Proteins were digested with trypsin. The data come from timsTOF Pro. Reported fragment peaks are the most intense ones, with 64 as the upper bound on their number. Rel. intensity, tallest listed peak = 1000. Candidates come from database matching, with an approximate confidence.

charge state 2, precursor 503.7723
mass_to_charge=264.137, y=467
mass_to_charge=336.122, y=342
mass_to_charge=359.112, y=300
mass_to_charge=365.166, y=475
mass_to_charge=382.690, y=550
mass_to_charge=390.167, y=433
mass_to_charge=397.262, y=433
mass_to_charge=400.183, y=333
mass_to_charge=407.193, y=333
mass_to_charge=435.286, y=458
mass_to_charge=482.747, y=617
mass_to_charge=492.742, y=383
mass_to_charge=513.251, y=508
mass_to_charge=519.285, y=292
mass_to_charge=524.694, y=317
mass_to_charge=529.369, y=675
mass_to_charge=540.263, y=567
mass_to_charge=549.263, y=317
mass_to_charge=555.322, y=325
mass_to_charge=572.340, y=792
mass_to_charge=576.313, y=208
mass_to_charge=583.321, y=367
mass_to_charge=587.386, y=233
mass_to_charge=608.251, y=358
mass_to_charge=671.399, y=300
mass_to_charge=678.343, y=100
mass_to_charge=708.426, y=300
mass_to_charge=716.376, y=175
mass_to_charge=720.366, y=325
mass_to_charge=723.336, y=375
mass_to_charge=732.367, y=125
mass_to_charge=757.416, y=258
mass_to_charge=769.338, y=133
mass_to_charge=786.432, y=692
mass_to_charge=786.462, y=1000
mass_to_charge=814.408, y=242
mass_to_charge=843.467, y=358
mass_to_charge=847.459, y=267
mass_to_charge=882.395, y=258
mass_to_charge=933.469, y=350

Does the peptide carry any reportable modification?
No.

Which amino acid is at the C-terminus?
Arginine (R).

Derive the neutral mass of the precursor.
The m/z less the proton mass (1.00728), all multiplied by 2, is 1005.530 Da.

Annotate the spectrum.
b3 336.12 | y5-NH3 555.32 | y5 572.34 | y7 786.43 | b8-H2O 814.41 | y8 843.47

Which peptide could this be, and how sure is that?
YGDVANLVR
Estimated confidence: confident
Alternatives: nothing close